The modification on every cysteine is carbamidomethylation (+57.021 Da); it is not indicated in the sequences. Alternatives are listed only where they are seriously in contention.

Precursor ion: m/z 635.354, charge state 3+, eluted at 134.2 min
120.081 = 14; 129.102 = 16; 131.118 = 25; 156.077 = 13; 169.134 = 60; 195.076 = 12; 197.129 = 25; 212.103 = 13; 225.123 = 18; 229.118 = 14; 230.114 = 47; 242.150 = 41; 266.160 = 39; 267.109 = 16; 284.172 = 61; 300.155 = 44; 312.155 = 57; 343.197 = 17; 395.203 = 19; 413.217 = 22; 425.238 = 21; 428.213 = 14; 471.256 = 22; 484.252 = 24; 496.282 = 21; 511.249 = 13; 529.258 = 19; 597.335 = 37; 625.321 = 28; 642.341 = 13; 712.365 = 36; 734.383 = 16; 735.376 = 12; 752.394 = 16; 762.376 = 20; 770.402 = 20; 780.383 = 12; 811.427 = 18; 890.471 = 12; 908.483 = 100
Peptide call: IQTQIDAIIPVDLAEHK (99%)
Formula: C85H142N22O27
Share of listed intensity explained: 82%
Organism: Proteus mirabilis
Observed mass: 1903.040 Da
Order not shown by the fragments: I1-Q2, I5-A7, H16-K17
Explained peaks: 908.483 is y8, 284.172 is y2, 169.134 is internal PV-CO, 312.155 is internal PVD, 230.114 is internal QT, 300.155 is internal IDA, 242.150 is b2, 266.160 is y2-H2O, 597.335 is y5, 712.365 is y6, 625.321 is internal PVDLAE, 197.129 is internal PV, 484.252 is y4, 413.217 is y3, 471.256 is b4, 425.238 is internal IPVD, 770.402 is b7, 395.203 is y3-H2O, 225.123 is b2-NH3, 811.427 is y7, 343.197 is b3, 752.394 is b7-H2O, 267.109 is internal EH, 129.102 is y1-H2O, 428.213 is internal QIDA, 229.118 is internal ID, 212.103 is internal QT-H2O, 890.471 is y8-H2O

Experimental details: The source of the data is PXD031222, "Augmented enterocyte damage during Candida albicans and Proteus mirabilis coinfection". Species listed for the study: Candida albicans and Proteus mirabilis HI4320. Sample conditions: strain: HI4320; medium: KBM cell culture medium; treatment: none (unconditioned medium); time: 5 h. Digestion protease: trypsin. MS used: Q Exactive HF.